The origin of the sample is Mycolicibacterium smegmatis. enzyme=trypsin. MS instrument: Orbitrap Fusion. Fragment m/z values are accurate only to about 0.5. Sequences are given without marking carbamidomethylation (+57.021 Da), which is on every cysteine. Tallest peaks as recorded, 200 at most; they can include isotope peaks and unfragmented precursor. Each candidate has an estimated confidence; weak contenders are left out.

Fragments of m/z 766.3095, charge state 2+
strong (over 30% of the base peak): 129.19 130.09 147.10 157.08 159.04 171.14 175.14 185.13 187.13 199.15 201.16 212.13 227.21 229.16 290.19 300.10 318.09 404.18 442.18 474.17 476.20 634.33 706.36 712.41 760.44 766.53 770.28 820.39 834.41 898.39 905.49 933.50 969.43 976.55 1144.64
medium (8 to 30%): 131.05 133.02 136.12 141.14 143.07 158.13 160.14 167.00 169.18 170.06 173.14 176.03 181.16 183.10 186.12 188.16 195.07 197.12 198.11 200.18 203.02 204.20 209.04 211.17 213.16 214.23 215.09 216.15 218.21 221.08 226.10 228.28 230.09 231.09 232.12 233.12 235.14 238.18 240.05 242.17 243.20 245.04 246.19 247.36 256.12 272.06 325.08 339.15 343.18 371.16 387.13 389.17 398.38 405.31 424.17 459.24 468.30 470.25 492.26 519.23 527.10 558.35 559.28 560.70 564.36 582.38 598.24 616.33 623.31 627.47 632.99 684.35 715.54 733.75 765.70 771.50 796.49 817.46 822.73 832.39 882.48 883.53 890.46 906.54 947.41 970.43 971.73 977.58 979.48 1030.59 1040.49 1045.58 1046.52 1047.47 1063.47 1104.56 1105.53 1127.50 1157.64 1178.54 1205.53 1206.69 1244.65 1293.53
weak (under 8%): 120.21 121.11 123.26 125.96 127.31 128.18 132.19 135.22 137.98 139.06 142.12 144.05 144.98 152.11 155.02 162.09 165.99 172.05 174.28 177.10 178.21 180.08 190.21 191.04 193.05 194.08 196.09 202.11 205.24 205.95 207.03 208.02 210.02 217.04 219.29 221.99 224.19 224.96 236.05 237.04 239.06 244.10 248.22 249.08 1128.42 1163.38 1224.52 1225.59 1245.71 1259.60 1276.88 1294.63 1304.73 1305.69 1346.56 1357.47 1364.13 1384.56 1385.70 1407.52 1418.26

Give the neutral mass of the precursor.
Neutral mass: 1530.604 Da; formula: (m/z − 1.00728) × 2.

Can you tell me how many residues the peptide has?
Residues: 13.

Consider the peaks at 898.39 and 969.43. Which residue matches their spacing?
For a gap of 71.04, the match is alanine (A), with residue mass 71.04.

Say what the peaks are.
290.19 = y2 +DR; 476.20 = y3 +W; 623.31 = y4 +F; 770.28 = y5 +M[Oxidation]; 898.39 = y6 +Q; 969.43 = y7 +A; 1040.49 = y8 +A; 1127.50 = y9 +S; 564.36 = y9^2+; 492.26 = b5; 634.33 = b7 +AA; 459.24 = y3-NH3; 272.06 = b3-H2O; 387.13 = b4-H2O; 474.17 = b5-H2O; 147.10 = a2; 157.08 = b2-H2O or y1-H2O; 175.14 = y1 or b2; 120.21 = immonium F; 159.04 = immonium W; 970.43 = y7 M+1; 1128.42 = y9 M+1

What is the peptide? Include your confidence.
SSDDSAAQM[Oxidation]FWDR (very high)